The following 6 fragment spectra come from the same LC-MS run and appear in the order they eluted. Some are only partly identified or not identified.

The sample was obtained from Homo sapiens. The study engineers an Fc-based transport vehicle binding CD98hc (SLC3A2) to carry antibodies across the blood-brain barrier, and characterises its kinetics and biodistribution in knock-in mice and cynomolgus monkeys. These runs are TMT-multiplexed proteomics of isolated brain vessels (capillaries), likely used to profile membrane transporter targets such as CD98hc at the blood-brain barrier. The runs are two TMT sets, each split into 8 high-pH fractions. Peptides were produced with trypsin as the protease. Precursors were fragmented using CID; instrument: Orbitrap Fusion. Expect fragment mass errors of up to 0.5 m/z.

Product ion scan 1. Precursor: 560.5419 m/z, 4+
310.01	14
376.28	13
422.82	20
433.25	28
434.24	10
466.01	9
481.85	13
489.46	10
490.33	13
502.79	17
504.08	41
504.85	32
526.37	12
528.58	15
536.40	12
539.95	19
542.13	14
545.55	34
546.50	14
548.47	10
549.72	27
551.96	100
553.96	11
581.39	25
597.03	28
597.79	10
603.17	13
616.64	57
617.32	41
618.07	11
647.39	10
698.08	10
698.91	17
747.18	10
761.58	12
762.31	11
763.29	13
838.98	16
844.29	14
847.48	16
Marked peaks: y1+ = 376.28; y2+ = 433.25; y2+ 13C = 434.24; y11+++ = 504.08; b8++ = 539.95; b3+ = 545.55; y8++ = 581.39; y9++ = 617.32; y4+ = 647.39; b6+ = 844.29; b13++ = 847.48
Hits:
1) (tmt)-EDAANNYAR(cit)GHYTIGK(tmt), probability 85%
Mass error: -2.2 ppm; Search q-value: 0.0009; Observed mass: 2238.138 Da

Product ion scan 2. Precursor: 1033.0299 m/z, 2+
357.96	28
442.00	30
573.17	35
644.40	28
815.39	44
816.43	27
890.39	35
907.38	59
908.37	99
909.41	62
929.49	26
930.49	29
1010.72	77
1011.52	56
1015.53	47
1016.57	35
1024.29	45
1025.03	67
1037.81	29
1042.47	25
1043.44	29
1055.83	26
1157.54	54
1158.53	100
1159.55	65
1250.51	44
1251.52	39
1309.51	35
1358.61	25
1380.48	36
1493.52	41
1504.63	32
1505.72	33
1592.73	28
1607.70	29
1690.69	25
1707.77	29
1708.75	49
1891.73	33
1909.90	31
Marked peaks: b1+ or y3-NH3+ = 357.96; b3+ = 573.17; b5+ = 815.39; b5+ 13C = 816.43; y8-NH3+ = 890.39; y8+ = 907.38; b6+ = 930.49; a7+ = 1015.53; precursor-H2O++ = 1024.29; b7+ = 1043.44; b8+ = 1158.53; b8+ 13C = 1159.55; y11+ = 1250.51; y11+ 13C = 1251.52; b11+ = 1504.63; b11+ 13C = 1505.72; b13+ or y15-NH3+ = 1690.69; y15+ = 1707.77
Hits:
1) (tmt)-QTNLEN(deam)LDQAFSVAER, probability 45%
2) (tmt)-QTNLENLDQ(deam)AFSVAER, probability 30%
3) (tmt)-QTNLENLDQAFSVAER at M+1, probability 5%
Observed mass: 2064.045 Da

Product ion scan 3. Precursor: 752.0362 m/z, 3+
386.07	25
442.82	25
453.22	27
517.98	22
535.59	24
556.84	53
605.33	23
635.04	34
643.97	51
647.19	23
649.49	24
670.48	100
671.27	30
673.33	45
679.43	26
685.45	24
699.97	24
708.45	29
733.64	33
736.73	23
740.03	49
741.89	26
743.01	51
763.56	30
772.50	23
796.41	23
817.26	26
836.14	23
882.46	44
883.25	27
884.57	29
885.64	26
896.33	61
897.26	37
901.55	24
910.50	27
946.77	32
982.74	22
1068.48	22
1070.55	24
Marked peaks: y3+ = 453.22; b9-H2O++ = 635.04; b9++ = 643.97; b10-H2O++ = 670.48; b10++ = 679.43; y11++ = 685.45; y12++ = 741.89; b6+ = 884.57; y7+ = 896.33; y7+ 13C = 897.26; b15++ = 982.74; y9+ = 1068.48; b7+ = 1070.55
Hits:
1) (tmt)-TVNLNLWDTAGQEEYDR at M+1, probability 55%
Observed mass: 2253.087 Da (M+1 peak)

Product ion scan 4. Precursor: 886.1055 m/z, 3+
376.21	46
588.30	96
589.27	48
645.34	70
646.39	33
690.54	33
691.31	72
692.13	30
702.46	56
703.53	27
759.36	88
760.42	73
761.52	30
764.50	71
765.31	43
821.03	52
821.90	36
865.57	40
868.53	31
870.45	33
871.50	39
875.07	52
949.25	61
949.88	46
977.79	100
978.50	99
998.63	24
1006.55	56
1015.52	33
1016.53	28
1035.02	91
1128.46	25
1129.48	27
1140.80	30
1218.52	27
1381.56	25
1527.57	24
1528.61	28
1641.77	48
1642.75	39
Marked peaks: y1+ = 376.21; y3+ = 588.30; y3+ 13C = 589.27; y4+ = 645.34; y4+ 13C = 646.39; b9++ = 691.31; y5+ = 702.46; y5+ 13C = 703.53; y6+ = 759.36; y7-NH3+ = 870.45; b13++ = 949.25; b14++ = 977.79; b15++ = 1006.55; y8+ = 1015.52; b16++ = 1035.02; y9+ = 1128.46; b18++ = 1140.80; b8+ = 1218.52; b9+ = 1381.56; b10+ = 1528.61; b11+ = 1641.77; b11+ 13C = 1642.75
Hits:
1) (tmt)-IDC(cam)DN(deam)LEQYFIQQGGGPDK(tmt), probability 50%
2) (tmt)-IDC(cam)DNLEQ(deam)YFIQQGGGPDK(tmt), probability 45%
Too few site-determining ions to place the modification firmly.
Observed mass: 2655.295 Da

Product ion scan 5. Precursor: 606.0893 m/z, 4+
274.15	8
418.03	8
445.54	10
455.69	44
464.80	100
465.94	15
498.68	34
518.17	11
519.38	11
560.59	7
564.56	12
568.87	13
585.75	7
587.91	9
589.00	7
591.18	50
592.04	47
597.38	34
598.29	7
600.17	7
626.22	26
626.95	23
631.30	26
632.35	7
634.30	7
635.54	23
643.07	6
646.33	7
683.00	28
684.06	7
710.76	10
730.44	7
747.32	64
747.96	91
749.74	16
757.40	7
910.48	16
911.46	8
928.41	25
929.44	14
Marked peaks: y2+ = 274.15; b9+++ = 418.03; b10+++ = 455.69; y8++ = 464.80; b11+++ = 498.68; y4+ = 518.17; b8++ = 568.87; y10++ = 585.75; b9++ = 626.22; y5+ = 631.30; y5+ 13C = 632.35; y11-H2O++ = 634.30; b15+++ = 635.54; b10++ = 683.00; y6+ = 730.44; b11++ = 747.32; b18+++ = 749.74; y13-H2O++ = 757.40; y8-H2O+ = 910.48; y8+ = 928.41; y8+ 13C = 929.44
Hits:
1) (tmt)-HVPR(cit)AVFVDLEPTVIDEVR, probability 80%
Observed mass: 2420.328 Da

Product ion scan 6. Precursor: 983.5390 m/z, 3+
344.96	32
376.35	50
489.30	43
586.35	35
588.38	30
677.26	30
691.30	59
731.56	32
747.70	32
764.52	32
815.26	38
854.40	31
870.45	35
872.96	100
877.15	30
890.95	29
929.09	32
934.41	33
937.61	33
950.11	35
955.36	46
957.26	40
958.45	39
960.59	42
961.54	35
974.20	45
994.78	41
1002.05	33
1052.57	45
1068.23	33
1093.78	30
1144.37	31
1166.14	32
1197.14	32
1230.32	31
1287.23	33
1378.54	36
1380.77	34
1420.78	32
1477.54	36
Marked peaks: y1+ = 376.35; y2+ = 489.30; y4+ = 731.56; b11++ = 872.96; b12++ = 937.61; y6+ = 960.59; b14++ = 1052.57; b16++ = 1166.14; b18++ = 1287.23; y10+ = 1420.78
Hits:
1) (tmt)-DLK(tmt)PENLLFTDEN(deam)DNLEIK(tmt), probability 90%
2) (tmt)-DLK(tmt)PENLLFTDENDN(deam)LEIK(tmt), probability 5%
Too few site-determining ions to place the modification firmly.
Mass error: -1.6 ppm; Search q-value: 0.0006; Observed mass: 2947.595 Da